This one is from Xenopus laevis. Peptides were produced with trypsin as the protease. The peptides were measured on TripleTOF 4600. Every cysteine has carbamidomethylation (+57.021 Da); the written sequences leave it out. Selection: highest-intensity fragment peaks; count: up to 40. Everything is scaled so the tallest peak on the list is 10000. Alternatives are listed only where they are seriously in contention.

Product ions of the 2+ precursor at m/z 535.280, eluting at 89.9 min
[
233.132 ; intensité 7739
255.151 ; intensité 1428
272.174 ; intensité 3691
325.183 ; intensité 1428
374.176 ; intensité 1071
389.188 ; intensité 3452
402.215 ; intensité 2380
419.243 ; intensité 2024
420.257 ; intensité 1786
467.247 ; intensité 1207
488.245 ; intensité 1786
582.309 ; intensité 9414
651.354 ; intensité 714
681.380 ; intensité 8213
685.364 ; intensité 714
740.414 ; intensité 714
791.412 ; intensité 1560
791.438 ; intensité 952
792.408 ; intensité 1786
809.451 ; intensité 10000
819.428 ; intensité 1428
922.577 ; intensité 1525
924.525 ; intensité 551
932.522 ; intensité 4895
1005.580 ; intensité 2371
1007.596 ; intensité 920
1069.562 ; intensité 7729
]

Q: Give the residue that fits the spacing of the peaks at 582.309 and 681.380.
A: The step is 99.071; valine (V) has residue mass 99.068 and matches it.

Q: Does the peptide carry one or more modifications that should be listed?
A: Yes: oxidation on M1.

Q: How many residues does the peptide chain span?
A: Length: 8 residues.

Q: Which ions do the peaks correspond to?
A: 272.174 -> y(2) +PR | 419.243 -> y(3) +F | 582.309 -> y(4) +Y | 681.380 -> y(5) +V | 389.188 -> b(3) +M(+15.99)IQ | 255.151 -> y(2)-17 | 402.215 -> y(3)-17 | 792.408 -> y(6)-17 | 233.132 -> a(2) | 1069.562 -> parent

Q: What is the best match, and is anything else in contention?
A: M(+15.99)IQVYFPR - 99%

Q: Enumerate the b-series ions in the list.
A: b3.

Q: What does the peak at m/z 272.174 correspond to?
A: m/z 272.174 is identified as y(2), representing the last 2 residues (PR), charge 1+.